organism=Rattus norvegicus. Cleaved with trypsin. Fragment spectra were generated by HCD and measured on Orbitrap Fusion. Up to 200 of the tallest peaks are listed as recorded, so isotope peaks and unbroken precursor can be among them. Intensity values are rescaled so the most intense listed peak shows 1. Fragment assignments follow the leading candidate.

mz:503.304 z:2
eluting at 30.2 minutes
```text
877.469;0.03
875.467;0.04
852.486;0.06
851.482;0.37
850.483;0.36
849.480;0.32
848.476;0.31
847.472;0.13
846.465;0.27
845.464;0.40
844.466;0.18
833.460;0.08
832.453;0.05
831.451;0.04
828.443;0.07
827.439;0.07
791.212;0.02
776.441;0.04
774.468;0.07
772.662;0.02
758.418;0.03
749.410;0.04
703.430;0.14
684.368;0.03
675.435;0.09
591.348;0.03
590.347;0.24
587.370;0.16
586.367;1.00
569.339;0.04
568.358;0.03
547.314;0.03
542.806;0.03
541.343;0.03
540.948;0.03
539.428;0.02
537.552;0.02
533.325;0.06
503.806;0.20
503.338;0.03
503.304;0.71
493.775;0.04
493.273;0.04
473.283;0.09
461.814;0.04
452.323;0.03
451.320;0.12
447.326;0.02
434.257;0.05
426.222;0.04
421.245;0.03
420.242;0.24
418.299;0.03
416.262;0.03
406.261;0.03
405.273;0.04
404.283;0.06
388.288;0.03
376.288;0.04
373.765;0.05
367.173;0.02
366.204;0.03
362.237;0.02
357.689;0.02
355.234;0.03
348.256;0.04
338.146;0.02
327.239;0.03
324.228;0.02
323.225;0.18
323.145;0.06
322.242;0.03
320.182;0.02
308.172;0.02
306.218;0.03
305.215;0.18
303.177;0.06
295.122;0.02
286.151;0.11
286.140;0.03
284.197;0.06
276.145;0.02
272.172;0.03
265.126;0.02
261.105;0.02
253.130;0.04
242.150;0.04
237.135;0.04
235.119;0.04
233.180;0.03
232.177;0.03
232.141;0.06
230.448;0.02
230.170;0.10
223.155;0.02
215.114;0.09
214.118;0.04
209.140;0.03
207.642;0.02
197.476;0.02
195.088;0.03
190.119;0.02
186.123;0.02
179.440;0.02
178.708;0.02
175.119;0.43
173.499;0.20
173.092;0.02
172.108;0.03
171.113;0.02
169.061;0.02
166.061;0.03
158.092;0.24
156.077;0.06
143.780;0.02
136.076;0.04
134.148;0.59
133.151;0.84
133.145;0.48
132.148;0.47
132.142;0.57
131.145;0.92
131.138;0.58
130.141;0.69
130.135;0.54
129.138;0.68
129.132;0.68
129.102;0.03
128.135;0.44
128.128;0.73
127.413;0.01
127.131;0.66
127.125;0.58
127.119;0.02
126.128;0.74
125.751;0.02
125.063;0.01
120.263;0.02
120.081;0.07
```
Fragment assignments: y1 +R at 175.119 | y2 +G at 232.141 | y3 +A at 303.177 | y4 +L at 416.262 | y5 +G at 473.283 | y6 +L at 586.367 | b1 +[TMTpro]-D at 420.242 | b2 +L at 533.325 | b3 +G at 590.347 | b4 +L at 703.430 | b5 +A at 774.468 | y1-NH3 at 158.092 | y2-NH3 at 215.114 | y3-NH3 at 286.151 | y6-NH3 at 569.339 | a4 at 675.435 | parent 2+ at 503.304 | int GLA at 242.150 | int LGL at 284.197 | int LGLA at 355.234 | cleaved tag at 305.215 | reporter at 126.128 | reporter at 127.119 | reporter at 127.125 | reporter at 127.131 | reporter at 128.128 | reporter at 128.135 | reporter at 129.132 | reporter at 129.138 | reporter at 130.135 | reporter at 130.141 | reporter at 131.138 | reporter at 131.145 | reporter at 132.142 | reporter at 132.148 | reporter at 133.145 | reporter at 133.151 | reporter at 134.148 | cleaved tag 13C at 306.218 | b1 13C at 421.245 | parent 2+ 13C at 503.806 | y6 13C at 587.370 | b3 13C at 591.348
Plausible peptides:
1. [TMTpro]-DLGLAGR	high, 99%
Intensity explained: 72%
Backbone bonds with an ion: 6 of 6
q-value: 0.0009
Organism: Rattus norvegicus
Measured neutral mass: 1004.593 Da
Order not shown by the fragments: none